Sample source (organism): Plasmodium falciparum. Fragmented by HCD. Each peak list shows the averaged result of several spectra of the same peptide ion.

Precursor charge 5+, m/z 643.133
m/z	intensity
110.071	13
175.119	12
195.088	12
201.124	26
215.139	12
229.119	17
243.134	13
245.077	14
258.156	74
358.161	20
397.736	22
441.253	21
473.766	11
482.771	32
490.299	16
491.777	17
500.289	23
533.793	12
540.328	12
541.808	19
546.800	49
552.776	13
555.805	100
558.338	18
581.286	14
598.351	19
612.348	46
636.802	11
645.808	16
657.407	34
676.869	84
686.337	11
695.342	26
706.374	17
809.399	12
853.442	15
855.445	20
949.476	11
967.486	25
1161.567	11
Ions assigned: y1 (175.12); y4 (490.30); y6 (706.37); y7 (853.44); y8 (967.49); y9^2+ (552.78); y10 (1161.57); y10^2+ (581.29); y11^2+ (645.81); y12^2+ (695.34); y14^2+ (809.40); b4 (558.34); b5 (657.41); b6^2+ (397.74); b7^2+ (441.25); b8^2+ (491.78); b9^2+ (555.81); b10^2+ (612.35); b11^2+ (676.87); b14^2+ (855.45); y2-18 (258.16); y8-18 (949.48); y11-18^2+ (636.80); y12-18^2+ (686.34); b4-18 (540.33); b8-18^2+ (482.77); b9-18^2+ (546.80); internal GH (195.09); internal LS (201.12); internal TL (215.14); internal DI (229.12); internal IE (243.13); internal ED (245.08); internal IED (358.16); imm H (110.07)
Top hit: [iTRAQ4plex]-NLSVVHSTQIEIEDIVEGHNFSETLTR, 0.99
Modified residues: an iTRAQ 4-plex tag on the N-terminus
Stretches of unproven order: N1-V4, I12-E13, S22-E23, T24-T26